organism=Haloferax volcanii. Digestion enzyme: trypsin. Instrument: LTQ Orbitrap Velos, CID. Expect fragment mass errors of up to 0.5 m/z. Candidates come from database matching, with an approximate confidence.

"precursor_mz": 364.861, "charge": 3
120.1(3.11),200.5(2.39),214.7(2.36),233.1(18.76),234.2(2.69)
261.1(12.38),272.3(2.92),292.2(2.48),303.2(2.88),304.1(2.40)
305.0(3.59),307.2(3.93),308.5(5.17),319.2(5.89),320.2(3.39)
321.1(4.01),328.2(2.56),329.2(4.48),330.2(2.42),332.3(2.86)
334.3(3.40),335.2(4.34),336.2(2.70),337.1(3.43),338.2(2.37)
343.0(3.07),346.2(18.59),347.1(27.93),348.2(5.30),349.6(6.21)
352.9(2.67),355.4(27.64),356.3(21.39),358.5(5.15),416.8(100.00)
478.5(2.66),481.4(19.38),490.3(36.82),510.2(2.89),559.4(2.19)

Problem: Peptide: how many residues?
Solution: Peptide length = 9 residues.

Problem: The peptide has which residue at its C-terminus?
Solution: The residue is arginine (R).

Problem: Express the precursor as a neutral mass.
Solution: Result 1091.561 Da; calc: (m/z − 1.00728) × 3.

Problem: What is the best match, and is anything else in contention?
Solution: LFSESEPKR, 0.99

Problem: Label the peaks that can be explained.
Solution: immonium F = 120.1, a2 = 233.1, b2 = 261.1, y2 = 303.2, b6^2+ = 347.1, y7^2+ = 416.8, y8-H2O^2+ = 481.4, y8^2+ = 490.3